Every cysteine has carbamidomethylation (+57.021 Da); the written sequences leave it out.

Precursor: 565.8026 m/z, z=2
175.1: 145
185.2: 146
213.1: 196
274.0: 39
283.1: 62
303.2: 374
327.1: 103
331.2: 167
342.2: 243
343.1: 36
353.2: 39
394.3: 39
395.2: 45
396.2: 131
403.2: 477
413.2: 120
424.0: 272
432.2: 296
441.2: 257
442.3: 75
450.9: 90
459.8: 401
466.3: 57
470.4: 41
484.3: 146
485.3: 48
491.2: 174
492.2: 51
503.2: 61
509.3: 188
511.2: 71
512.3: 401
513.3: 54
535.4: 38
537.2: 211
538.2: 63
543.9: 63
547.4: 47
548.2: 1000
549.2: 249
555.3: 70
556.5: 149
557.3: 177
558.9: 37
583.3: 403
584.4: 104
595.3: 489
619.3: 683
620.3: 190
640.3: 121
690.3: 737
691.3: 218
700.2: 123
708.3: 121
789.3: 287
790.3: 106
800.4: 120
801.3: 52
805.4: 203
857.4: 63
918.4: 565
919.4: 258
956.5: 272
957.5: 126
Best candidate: LVEVAAGCGVR
Estimated probability: 0.99
Could also be: nothing close
PTMs: only the fixed ones; Calculated mass: 1129.5914 Da; Precursor error: -0.6 ppm; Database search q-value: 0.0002; Precursor neutral mass: 1129.591 Da
Matched peaks:
175.1: 145 = y1
185.2: 146 = a2
213.1: 196 = b2
274.0: 39 = y2
283.1: 62 = unknown
303.2: 374 = unknown
327.1: 103 = unknown
331.2: 167 = y3
342.2: 243 = b3
343.1: 36 = unknown
353.2: 39 = unknown
394.3: 39 = unknown
395.2: 45 = y8^2
396.2: 131 = unknown
403.2: 477 = unknown
413.2: 120 = a4
424.0: 272 = unknown
432.2: 296 = unknown
441.2: 257 = b4
442.3: 75 = b4+i
450.9: 90 = unknown
459.8: 401 = y9^2
466.3: 57 = unknown
470.4: 41 = unknown
484.3: 146 = a5
485.3: 48 = unknown
491.2: 174 = y4
492.2: 51 = y4+i
503.2: 61 = unknown
509.3: 188 = y10^2
511.2: 71 = unknown
512.3: 401 = b5
513.3: 54 = b5+i
535.4: 38 = unknown
537.2: 211 = unknown
538.2: 63 = unknown
543.9: 63 = unknown
547.4: 47 = unknown
548.2: 1000 = y5
549.2: 249 = y5+i
555.3: 70 = a6
556.5: 149 = unknown
557.3: 177 = unknown
558.9: 37 = unknown
583.3: 403 = b6
584.4: 104 = b6+i
595.3: 489 = unknown
619.3: 683 = y6
620.3: 190 = y6+i
640.3: 121 = b7
690.3: 737 = y7
691.3: 218 = y7+i
700.2: 123 = unknown
708.3: 121 = unknown
789.3: 287 = y8
790.3: 106 = y8+i
800.4: 120 = b8
801.3: 52 = b8+i
805.4: 203 = unknown
857.4: 63 = b9
918.4: 565 = y9
919.4: 258 = y9+i
956.5: 272 = b10
957.5: 126 = b10+i

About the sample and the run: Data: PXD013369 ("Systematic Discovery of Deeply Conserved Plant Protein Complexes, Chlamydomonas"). The specimen is from Chlamydomonas reinhardtii. The sample: run type: fraction series; strain: UTEX 2337 (cell wall-less); material: whole cells; extract: nuclear extract (CelLytic PN kit); method: size exclusion fractionation (BioSep-SEC-s4000), Orbitrap Fusion; fraction: 14. Digest: trypsin. Fragments were measured at unit resolution, so match them within 0.5 m/z.